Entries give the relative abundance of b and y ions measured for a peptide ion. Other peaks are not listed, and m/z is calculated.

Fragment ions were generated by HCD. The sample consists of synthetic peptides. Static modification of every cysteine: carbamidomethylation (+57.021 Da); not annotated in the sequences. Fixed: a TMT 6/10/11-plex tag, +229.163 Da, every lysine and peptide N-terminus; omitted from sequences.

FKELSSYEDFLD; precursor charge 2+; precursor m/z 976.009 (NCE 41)
* 247.129, int 14 <y2>
* 377.239, int 15 <b1>
* 575.847, int 43 <b6++>
* 657.379, int 15 <b7++>
* 721.900, int 31 <b8++>
* 734.497, int 10 <b2>
* 779.414, int 100 <b9++>
* 863.539, int 20 <b3>
* 976.623, int 13 <b4>
* 1063.655, int 4 <b5>
* 1150.687, int 5 <b6>

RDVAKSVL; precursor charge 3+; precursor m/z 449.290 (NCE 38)
* 132.102, int 33 <y1>
* 193.639, int 14 <b1++>
* 231.170, int 17 <y2>
* 251.153, int 100 <b2++>
* 300.687, int 6 <b3++>
* 336.206, int 11 <b4++>
* 480.800, int 9 <y7++>
* 501.298, int 11 <b2>
* 514.834, int 31 <b5++>
* 558.351, int 38 <b6++>
* 600.367, int 5 <b3>
* 607.885, int 7 <b7++>
* 671.404, int 17 <b4>
* 675.460, int 14 <y4>
* 746.497, int 10 <y5>
* 845.566, int 16 <y6>
* 960.593, int 3 <y7>

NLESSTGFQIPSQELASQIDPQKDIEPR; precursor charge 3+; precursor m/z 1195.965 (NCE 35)
* 175.119, int 7 <y1>
* 272.172, int 47 <y2>
* 344.213, int 13 <b1>
* 401.214, int 2 <y3>
* 457.297, int 12 <b2>
* 514.298, int 27 <y4>
* 586.340, int 18 <b3>
* 606.351, int 100 <y8++>
* 629.325, int 7 <y5>
* 663.864, int 3 <y9++>
* 673.372, int 11 <b4>
* 720.406, int 1 <y10++>
* 760.404, int 10 <b5>
* 784.436, int 4 <y11++>
* 827.952, int 2 <y12++>
* 861.452, int 10 <b6>
* 863.470, int 4 <y13++>
* 918.473, int 28 <b7>
* 920.012, int 5 <y14++>
* 984.534, int 2 <y15++>
* 986.583, int 2 <y6>
* 1048.563, int 2 <y16++>
* 1065.541, int 27 <b8>
* 1114.642, int 2 <y7>
* 1140.605, int 17 <y18++>
* 1193.600, int 66 <b9>
* 1211.695, int 73 <y8>
* 1306.684, int 52 <b10>
* 1326.721, int 12 <y9>
* 1439.806, int 6 <y10>
* 1500.777, int 2 <y25++>
* 1567.864, int 4 <y11>
* 1654.896, int 8 <y12>
* 1706.388, int 2 <b27++>
* 1725.933, int 7 <y13>
* 1747.870, int 2 <b14>
* 1839.017, int 2 <y14>

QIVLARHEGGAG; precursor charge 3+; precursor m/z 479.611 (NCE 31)
* 147.076, int 12 <y2>
* 204.098, int 3 <y3>
* 261.119, int 3 <y4>
* 358.229, int 15 <b1>
* 377.683, int 2 <y8++>
* 390.162, int 2 <y5>
* 434.225, int 3 <y9++>
* 455.805, int 13 <b6++>
* 471.313, int 39 <b2>
* 524.335, int 22 <b7++>
* 527.221, int 3 <y6>
* 570.381, int 20 <b3>
* 588.856, int 16 <b8++>
* 617.367, int 16 <b9++>
* 645.878, int 100 <b10++>
* 681.396, int 8 <b11++>
* 683.322, int 4 <y7>
* 683.465, int 4 <b4>
* 754.359, int 14 <y8>
* 867.443, int 15 <y9>
* 910.604, int 2 <b6>
* 966.512, int 2 <y10>
* 1079.596, int 1 <y11>

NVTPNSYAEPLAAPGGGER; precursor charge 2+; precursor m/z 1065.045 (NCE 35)
* 175.119, int 18 <y1>
* 344.213, int 100 <b1>
* 361.183, int 2 <y3>
* 418.204, int 3 <y4>
* 443.282, int 59 <b2>
* 475.226, int 2 <y5>
* 544.329, int 43 <b3>
* 572.279, int 28 <y6>
* 643.316, int 12 <y7>
* 714.353, int 10 <y8>
* 755.425, int 6 <b5>
* 827.437, int 3 <y9>
* 842.457, int 9 <b6>
* 924.490, int 56 <y10>
* 1005.520, int 6 <b7>
* 1053.532, int 5 <y11>

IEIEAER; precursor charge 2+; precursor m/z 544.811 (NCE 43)
* 175.119, int 100 <y1>
* 304.162, int 12 <y2>
* 343.254, int 18 <b1>
* 375.199, int 26 <y3>
* 472.297, int 55 <b2>
* 504.241, int 3 <y4>
* 585.381, int 27 <b3>
* 617.325, int 15 <y5>
* 714.424, int 40 <b4>
* 746.368, int 9 <y6>
* 785.461, int 9 <b5>

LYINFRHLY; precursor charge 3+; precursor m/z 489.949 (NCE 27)
* 182.081, int 10 <y1>
* 295.165, int 7 <y2>
* 343.254, int 5 <b1>
* 368.200, int 1 <y5++>
* 425.222, int 2 <y6++>
* 432.224, int 2 <y3>
* 506.318, int 23 <b2>
* 518.811, int 27 <b6++>
* 587.340, int 100 <b7++>
* 619.402, int 6 <b3>
* 643.882, int 32 <b8++>
* 733.445, int 4 <b4>
* 735.394, int 7 <y5>
* 849.437, int 11 <y6>
* 880.513, int 1 <b5>
* 962.521, int 1 <y7>
* 1036.614, int 2 <b6>